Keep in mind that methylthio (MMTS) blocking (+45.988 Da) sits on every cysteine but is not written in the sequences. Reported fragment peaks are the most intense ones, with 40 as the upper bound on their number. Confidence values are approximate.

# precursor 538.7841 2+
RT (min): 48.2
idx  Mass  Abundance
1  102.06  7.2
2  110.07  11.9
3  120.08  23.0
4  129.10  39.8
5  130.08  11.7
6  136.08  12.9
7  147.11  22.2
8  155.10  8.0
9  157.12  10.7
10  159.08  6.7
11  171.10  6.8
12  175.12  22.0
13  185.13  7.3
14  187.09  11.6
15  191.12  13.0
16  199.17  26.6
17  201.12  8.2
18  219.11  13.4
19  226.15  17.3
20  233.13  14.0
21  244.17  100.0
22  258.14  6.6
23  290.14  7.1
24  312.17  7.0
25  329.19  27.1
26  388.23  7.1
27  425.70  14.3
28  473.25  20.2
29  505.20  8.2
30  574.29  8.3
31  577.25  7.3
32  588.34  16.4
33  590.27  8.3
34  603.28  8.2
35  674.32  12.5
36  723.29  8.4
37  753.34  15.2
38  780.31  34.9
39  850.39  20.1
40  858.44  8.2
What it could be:
1) IIPYEDAQK (confidence 98%)
PTMs: none
Chemical formula: C49H77N11O16
Calculated monoisotopic mass: 1075.5550 Da
Matched intensity: 15%
Cleavages seen: 3 of 8
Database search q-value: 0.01
Stretches of unproven order: Y4-Q8
Marked peaks: [(147.11, "y1"), (753.34, "y6"), (850.39, "y7"), (425.70, "y7^2"), (258.14, "y2-NH3"), (102.06, "E immonium"), (136.08, "Y immonium")]

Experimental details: The sample derives from Campylobacter jejuni subsp. jejuni 81116. Experimental condition: strain: 81116; genome: CP000814; material: cells; extract: periplasmic proteins (osmotic shock, TCA precipitation); medium: BHI with 5% fetal bovine serum; time: 16-18 h; setting: microaerobic, 37 °C. For digestion, trypsin was used. Mass spectrometer: Q Exactive.